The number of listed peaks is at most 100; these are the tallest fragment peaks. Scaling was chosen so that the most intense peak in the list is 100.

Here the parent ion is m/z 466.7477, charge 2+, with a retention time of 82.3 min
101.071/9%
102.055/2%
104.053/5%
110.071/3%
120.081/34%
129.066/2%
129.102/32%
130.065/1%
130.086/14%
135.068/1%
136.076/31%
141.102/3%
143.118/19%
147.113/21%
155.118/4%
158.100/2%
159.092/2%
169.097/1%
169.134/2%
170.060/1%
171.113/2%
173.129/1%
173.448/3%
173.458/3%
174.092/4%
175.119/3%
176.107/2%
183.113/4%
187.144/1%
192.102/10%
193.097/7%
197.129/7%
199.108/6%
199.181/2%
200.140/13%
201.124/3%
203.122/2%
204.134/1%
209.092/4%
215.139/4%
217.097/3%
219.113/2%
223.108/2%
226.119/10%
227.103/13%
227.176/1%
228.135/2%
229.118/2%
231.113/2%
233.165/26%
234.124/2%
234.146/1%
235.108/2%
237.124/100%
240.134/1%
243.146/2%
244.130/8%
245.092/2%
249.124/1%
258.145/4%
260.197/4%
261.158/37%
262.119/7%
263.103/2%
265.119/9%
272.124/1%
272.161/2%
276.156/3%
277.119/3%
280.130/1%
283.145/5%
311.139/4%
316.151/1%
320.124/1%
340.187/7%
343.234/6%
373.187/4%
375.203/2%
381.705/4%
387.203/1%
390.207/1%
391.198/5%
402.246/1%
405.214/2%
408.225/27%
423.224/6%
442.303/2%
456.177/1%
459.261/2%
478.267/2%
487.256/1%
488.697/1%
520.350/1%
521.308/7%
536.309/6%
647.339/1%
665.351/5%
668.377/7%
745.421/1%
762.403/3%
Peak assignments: 120.081 imm. F, 129.102 y1-H2O, 130.086 y1-NH3, 136.076 imm. Y, 147.113 y1, 234.124 int. FN-CO, 237.124 a2, 243.146 y2-H2O, 244.130 y2-NH3, 261.158 y2, 262.119 int. FN, 265.119 b2, 283.145 int. YF-CO, 311.139 int. YF, 375.203 int. IFN, 391.198 y3-NH3, 408.225 y3, 521.308 y4, 668.377 y5
Match: TYFIFNK
Match confidence: 0.99
Modifications: none | Intensity explained: 55% | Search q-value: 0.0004 | Observed mass: 931.481 Da | Residues whose order the peaks leave open: T1-Y2

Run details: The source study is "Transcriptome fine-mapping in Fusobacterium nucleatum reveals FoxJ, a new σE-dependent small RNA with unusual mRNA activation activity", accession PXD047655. The sample was prepared from Fusobacterium nucleatum subsp. nucleatum ATCC 23726. Conditions of this sample: strain: ATCC 23726; material: cells; genome: NZ_CP028109.1. Proteins were proteolysed with trypsin. Acquisition: HCD on Orbitrap Fusion.